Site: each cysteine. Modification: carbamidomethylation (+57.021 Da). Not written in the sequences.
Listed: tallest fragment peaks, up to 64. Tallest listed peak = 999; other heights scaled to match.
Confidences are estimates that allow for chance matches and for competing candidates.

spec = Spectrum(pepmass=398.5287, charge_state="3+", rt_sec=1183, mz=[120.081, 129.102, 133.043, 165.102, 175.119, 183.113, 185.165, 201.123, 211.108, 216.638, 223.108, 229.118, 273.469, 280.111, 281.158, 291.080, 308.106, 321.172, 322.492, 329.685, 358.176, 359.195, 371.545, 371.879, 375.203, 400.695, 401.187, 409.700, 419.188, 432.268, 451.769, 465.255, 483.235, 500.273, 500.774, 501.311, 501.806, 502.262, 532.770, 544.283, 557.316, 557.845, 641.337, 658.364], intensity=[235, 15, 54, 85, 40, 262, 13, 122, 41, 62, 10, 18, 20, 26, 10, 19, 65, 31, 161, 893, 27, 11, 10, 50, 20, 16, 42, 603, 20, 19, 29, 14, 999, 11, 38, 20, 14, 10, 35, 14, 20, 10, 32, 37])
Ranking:
  EVFCPETRR, firm, 99%
Modified residues: only the fixed ones
Elemental formula: C50H80N16O16S
Theoretical neutral mass: 1192.5659 Da
Error: -1.4 ppm
Matched intensity: 84%
Cleavages seen: 7 of 8
Neutral mass: 1192.564 Da
Order not shown by the fragments: T7-R8
Assignments: 120.081 -> immonium F | 133.043 -> immonium C(cam) | 175.119 -> y1 | 201.123 -> a2 | 211.108 -> b2-H2O | 216.638 -> y3²⁺ | 229.118 -> b2 | 273.469 -> y6³⁺ | 280.111 -> FC-CO internal | 281.158 -> y4²⁺ | 308.106 -> FC internal | 321.172 -> y5-NH3²⁺ | 322.492 -> y7³⁺ | 329.685 -> y5²⁺ | 358.176 -> b3-H2O | 400.695 -> y6-H2O²⁺ | 401.187 -> y6-NH3²⁺ | 409.700 -> y6²⁺ | 432.268 -> y3 | 483.235 -> y7²⁺ | 532.770 -> y8²⁺ | 544.283 -> y4-NH3 | 641.337 -> y5-NH3 | 658.364 -> y5

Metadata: Sample details: run type: standard. Fragmentation by HCD. Material: synthetic peptides.